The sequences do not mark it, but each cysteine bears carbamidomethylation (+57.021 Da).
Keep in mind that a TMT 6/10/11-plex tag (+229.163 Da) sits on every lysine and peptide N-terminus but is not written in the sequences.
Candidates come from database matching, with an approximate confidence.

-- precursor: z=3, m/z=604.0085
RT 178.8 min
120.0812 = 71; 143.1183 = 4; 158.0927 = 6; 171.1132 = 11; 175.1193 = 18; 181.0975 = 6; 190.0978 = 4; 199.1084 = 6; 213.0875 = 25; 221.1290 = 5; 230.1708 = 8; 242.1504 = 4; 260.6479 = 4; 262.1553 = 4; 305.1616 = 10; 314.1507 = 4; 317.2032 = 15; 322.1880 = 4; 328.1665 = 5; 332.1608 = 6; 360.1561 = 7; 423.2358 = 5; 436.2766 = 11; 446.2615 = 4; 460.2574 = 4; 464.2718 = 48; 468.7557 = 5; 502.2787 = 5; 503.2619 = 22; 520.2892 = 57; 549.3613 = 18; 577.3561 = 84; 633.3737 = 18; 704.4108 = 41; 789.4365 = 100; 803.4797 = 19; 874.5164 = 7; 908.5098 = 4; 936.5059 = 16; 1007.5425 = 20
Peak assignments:
  175.1193 y1
  322.1880 y2
  423.2358 y3
  520.2892 y4
  260.6479 y4²⁺
  633.3737 y5
  704.4108 y6
  803.4797 y7
  874.5164 y8
  317.2032 b1
  464.2718 b2
  577.3561 b3
  789.4365 b5
  936.5059 b6
  1007.5425 b7
  158.0927 y1-NH3
  305.1616 y2-NH3
  502.2787 y4-H2O
  503.2619 y4-NH3
  446.2615 b2-H2O
  436.2766 a2
  549.3613 a3
  908.5098 a6
  143.1183 int(AV-CO)
  171.1132 int(AV)
  181.0975 int(PT-H2O)
  199.1084 int(PT)
  213.0875 int(PD)
  242.1504 int(AVA)
  360.1561 int(PDF)
  120.0812 immonium F
  230.1708 whole tag
Ranked matches:
* SFIPDFAVAIPTFR (prob. 99%)
Mods: only the fixed ones | Monoisotopic mass: 1809.0028 Da | Precursor error: +0.5 ppm | Cleavages seen: 12 of 13 | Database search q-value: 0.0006 | Protein match: Collagen alpha-3(VI) chain (COL6A3, P12111) | Taxon: Homo sapiens | Observed mass: 1809.004 Da | Peptide ends: one end was not made by the enzyme

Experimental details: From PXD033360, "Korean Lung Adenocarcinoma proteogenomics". Organism(s): Homo sapiens. Experimental condition: material: lung tissue; clinical group: never-smoker lung adenocarcinoma without EGFR or ALK alteration; extract: tryptic peptides, high-pH reversed-phase fraction, global proteome; fraction: 1. Enzymatic digestion was performed using trypsin. Recorded with HCD fragmentation (instrument: Q Exactive).